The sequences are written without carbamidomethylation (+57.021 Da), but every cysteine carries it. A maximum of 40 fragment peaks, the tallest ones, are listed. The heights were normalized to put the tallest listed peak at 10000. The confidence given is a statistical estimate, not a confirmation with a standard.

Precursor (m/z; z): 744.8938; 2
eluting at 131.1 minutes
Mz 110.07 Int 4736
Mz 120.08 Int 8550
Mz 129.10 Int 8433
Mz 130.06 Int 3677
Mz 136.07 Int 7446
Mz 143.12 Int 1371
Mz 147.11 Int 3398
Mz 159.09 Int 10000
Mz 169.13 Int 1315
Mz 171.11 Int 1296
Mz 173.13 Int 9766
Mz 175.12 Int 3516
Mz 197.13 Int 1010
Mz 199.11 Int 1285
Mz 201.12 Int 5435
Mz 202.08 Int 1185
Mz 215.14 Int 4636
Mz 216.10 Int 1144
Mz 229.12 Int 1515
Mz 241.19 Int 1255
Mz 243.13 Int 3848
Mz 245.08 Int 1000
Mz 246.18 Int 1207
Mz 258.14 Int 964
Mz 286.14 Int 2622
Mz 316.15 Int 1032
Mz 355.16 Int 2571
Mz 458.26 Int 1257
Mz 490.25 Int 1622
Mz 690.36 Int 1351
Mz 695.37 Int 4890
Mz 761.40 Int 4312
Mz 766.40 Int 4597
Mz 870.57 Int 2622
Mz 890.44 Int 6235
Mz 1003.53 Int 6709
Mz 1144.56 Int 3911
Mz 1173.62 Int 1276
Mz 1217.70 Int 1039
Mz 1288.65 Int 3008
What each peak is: y1 +K at 147.11, y2 +V at 246.18, y4 +DE at 490.25, y6 +SI at 690.36, y7 +A at 761.40, y8 +E at 890.44, y9 +L at 1003.53, y11 +GL at 1173.62, y12 +D at 1288.65, b2 +SL at 201.12, b3 +D at 316.15, y1-H2O at 129.10, b4-H2O at 355.16, a2 at 173.13, internal LDG at 286.14
Best candidate: SLDGLLEASIDEVK
Posterior probability: 99%
Modified residues: none | Backbone bonds with an ion: 9 of 13 | Protein's organism: Mytilus edulis

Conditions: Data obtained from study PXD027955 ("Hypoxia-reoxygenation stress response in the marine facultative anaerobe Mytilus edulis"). The sample comes from Mytilus edulis. Sample details: material: digestive gland mitochondria; extract: phosphoprotein enrichment; treatment: normoxic control. The digesting enzyme was trypsin. Run on Q Exactive.